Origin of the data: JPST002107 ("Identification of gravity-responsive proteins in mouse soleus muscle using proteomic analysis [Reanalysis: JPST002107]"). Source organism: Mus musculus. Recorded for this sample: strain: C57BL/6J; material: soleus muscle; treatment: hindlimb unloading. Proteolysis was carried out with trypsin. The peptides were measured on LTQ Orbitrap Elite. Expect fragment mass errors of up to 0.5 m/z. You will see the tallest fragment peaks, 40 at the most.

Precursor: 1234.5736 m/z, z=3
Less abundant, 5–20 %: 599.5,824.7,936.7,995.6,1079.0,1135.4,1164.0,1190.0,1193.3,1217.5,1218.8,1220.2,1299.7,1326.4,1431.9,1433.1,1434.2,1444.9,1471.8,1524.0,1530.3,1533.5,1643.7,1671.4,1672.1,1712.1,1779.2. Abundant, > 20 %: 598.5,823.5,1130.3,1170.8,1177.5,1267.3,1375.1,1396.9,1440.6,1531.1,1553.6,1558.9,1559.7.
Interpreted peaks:
* 598.5 = y5
* 823.5 = y7
* 936.7 = y8
* 1170.8 = y10
* 1396.9 = y27++
* 1530.3 = y30++
* 1558.9 = y31++
* 1671.4 = y34++
* 1444.9 = b17
* 1193.3 = b27++
* 1440.6 = b31++
ID: TGDSGPAGPP(ox)GPP(ox)GPP(ox)GP(ox)PGPPSGGYDFSFLPQPPQEK
Conf.: very weak
Other candidates: TGDSGPAGPP(ox)GPP(ox)GPPGP(ox)P(ox)GPPSGGYDFSFLPQPPQEK, very weak; TGDSGPAGPP(ox)GP(ox)P(ox)GPPGPP(ox)GPPSGGYDFSFLPQPPQEK, very weak
Measured neutral mass: 3700.699 Da